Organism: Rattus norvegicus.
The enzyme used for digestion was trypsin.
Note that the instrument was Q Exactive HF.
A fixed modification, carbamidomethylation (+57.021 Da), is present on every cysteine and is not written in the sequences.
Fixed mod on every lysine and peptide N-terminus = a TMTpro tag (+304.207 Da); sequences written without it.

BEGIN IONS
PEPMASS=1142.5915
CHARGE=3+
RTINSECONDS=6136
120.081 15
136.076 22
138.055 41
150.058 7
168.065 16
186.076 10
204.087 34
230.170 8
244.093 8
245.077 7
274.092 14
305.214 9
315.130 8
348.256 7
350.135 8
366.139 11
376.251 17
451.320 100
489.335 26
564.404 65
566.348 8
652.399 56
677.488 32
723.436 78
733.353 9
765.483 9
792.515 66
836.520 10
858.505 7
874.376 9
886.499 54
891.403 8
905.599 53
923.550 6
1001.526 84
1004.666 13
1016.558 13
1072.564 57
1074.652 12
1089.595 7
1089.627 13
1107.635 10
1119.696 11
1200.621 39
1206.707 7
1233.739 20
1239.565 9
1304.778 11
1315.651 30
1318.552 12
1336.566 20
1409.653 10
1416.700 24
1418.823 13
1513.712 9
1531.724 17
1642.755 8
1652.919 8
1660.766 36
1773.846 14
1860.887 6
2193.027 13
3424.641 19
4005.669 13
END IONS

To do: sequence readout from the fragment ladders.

Converting the precursor at m/z 1142.5915 (3+) to neutral mass gives 3424.753 Da.

y series (read from the C-terminus; start 19.018, water plus a proton):
y1 451.320: +432.302 = K(+304.21)
y2 564.404: +113.084 = L/I
y3 677.488: +113.084 = L/I
y4 792.515: +115.027 = D
y5 905.599: +113.084 = L/I
y6 1004.666: +99.067 = V
y7 1119.696: +115.030 = D
y8 1233.739: +114.043 = N
y9 1304.778: +71.039 = A
y10 1418.823: +114.045 = N
y12 1652.919: +234.096 = maybe A + Y, or F + S, or H + P; order not shown
Whole peptide (MH+) minus the last y ion: 1772.84 = an unassigned stretch

b-ion ladder, read starting at the N-terminus, from a single proton (1.007):
b1 376.251: +375.244 = A with the terminal +304.21
b2 489.335: +113.084 = L/I
b3 652.399: +163.064 = Y
b4 723.436: +71.037 = A
b5 886.499: +163.063 = Y
b6 1001.526: +115.027 = D
b7 1072.564: +71.038 = A
b8 1200.621: +128.057 = Q
b9 1315.651: +115.030 = D
b10 1416.700: +101.049 = T
b11 1531.724: +115.024 = D
b12 1660.766: +129.042 = E
b13 1773.846: +113.080 = L/I
b14 1860.887: +87.041 = S
b? 2193.027: +332.140 = an unassigned stretch

Given the precursor mass, the b ion at 1860.887 and the y ion at 1418.823 break bonds that are 147.06 apart: F

Spectrum assigned to ALYAYDAQDTDELSFNANDVIDIIK (calc. 3424.754 Da). The mass differences alone cannot distinguish L from I.

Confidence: 0.99
What each peak is: 120.081 immonium F, 136.076 immonium Y, 244.093 internal QD, 245.077 internal DE, 305.214 whole tag, 315.130 internal DAQ, 348.256 a1, 350.135 internal AYD, 376.251 b1, 451.320 y1, 489.335 b2, 564.404 y2, 652.399 b3, 677.488 y3, 723.436 b4, 792.515 y4, 858.505 a5, 886.499 b5, 905.599 y5, 1001.526 b6, 1004.666 y6, 1072.564 b7, 1119.696 y7, 1200.621 b8, 1233.739 y8, 1304.778 y9, 1315.651 b9, 1416.700 b10, 1418.823 y10, 1513.712 b11-H2O, 1531.724 b11, 1642.755 b12-H2O, 1652.919 y12, 1660.766 b12, 1773.846 b13, 1860.887 b14, 2193.027 b17